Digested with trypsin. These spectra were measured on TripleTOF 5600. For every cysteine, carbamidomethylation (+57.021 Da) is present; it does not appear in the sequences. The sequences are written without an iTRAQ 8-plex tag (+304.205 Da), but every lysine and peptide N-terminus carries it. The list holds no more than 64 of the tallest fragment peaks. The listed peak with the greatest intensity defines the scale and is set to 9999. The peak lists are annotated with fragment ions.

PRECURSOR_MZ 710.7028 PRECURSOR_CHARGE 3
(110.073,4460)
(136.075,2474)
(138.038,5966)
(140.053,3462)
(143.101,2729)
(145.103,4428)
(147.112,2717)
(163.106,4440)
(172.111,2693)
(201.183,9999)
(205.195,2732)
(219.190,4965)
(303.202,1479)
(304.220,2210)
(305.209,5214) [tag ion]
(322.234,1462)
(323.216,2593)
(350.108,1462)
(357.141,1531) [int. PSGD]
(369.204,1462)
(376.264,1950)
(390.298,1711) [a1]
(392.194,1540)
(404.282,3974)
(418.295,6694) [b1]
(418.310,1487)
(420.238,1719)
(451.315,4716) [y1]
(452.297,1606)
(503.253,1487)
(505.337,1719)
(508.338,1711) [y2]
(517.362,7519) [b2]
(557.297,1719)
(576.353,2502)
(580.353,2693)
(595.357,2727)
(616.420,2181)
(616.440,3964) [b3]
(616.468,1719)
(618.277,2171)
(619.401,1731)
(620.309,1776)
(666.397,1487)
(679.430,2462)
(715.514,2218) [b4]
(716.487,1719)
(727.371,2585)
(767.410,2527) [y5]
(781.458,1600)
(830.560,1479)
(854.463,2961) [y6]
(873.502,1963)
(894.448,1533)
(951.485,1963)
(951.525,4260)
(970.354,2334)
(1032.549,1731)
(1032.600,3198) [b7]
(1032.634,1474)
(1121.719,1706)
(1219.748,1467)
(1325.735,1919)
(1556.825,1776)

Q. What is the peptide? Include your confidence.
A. IVVVDSDM(ox)PSGDSGK
Match probability: 99%

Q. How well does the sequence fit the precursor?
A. Expected m/z 710.7118; deviation -12.7 ppm.

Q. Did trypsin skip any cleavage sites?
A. Count: 0.

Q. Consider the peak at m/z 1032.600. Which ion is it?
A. That's b7 at m/z 1032.600, in other words the first 7 residues (IVVVDSD), charge 1+.